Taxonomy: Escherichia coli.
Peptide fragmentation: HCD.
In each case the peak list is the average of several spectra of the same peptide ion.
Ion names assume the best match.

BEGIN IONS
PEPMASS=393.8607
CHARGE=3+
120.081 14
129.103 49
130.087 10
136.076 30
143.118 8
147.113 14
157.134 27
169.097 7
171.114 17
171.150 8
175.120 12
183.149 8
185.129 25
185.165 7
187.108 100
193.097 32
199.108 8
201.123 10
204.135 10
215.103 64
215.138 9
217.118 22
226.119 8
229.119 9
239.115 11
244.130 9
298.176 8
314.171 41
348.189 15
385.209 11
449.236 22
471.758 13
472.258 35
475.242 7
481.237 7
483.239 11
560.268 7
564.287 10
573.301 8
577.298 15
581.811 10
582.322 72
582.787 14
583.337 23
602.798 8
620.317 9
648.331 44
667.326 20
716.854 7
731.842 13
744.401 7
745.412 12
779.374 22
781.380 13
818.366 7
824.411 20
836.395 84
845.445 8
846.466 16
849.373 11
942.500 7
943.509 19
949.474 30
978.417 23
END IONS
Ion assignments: 147.113 (y1) | 204.135 (y2) | 348.189 (y4) | 449.236 (y5) | 577.298 (y6) | 648.331 (y7) | 483.239 (y10^2) | 215.103 (b2) | 385.209 (b4) | 129.103 (y1-H2O) | 130.087 (y1-NH3) | 560.268 (y6-NH3) | 187.108 (a2)
Assignment: DVLGM[Oxidation]AQTGSGK
Confidence in the match: 0.99
Formula: C47H82N14O19S
Bonds covered: 8 of 11
Source protein: ATP-dependent RNA helicase DeaD (deaD, P0A9P6)
Protein positions: 45-56
Species: Escherichia coli
Order taken from the database: D1-V2, L3-G4, G9-S10